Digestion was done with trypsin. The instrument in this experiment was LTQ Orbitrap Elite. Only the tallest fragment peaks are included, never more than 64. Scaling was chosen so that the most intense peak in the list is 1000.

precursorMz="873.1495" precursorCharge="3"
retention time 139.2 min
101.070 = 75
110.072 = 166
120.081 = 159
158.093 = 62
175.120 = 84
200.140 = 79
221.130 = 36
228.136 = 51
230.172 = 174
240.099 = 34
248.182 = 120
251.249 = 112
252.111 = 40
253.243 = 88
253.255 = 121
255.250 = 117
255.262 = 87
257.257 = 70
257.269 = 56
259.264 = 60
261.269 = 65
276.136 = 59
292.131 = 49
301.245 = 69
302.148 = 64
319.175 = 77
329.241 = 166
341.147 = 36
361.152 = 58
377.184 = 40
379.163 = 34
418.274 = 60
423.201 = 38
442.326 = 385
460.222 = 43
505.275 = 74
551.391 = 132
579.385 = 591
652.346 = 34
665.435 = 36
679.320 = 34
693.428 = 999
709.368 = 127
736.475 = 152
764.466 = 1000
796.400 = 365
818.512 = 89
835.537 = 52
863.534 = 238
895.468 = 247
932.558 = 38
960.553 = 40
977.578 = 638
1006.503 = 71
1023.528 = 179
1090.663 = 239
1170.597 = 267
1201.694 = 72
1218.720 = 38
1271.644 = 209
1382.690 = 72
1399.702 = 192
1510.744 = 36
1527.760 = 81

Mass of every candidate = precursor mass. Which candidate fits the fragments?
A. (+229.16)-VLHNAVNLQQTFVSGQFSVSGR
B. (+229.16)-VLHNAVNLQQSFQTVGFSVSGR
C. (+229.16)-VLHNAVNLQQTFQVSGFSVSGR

C = (+229.16)-VLHNAVNLQQTFQVSGFSVSGR. Matched ions (b and y): 18 for A, 17 for B and 21 for C.

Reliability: high, 99%
Fragment annotation: 101.07: imm. Q, 110.07: imm. H, 120.08: imm. F, 158.09: y1-17, 175.12: y1, 200.14: internal NL-28, 228.14: internal NL, 230.17: tag ion, 252.11: internal HN, 276.14: internal FQ, 292.13: internal SGF, 301.25: a1, 302.15: y3-17, 319.18: y3, 329.24: b1, 377.18: internal QTF, 379.16: internal SGFS, 442.33: b2, 505.28: y5, 551.39: a3, 579.39: b3, 652.35: y6, 665.44: a4, 693.43: b4, 709.37: y7, 736.48: a5, 764.47: b5, 796.40: y8, 835.54: a6, 863.53: b6, 895.47: y9, 960.55: b7-17, 977.58: b7, 1006.50: y10-17, 1023.53: y10, 1090.66: b8, 1170.60: y11, 1201.69: b9-17, 1218.72: b9, 1271.64: y12, 1382.69: y13-17, 1399.70: y13, 1510.74: y14-17, 1527.76: y14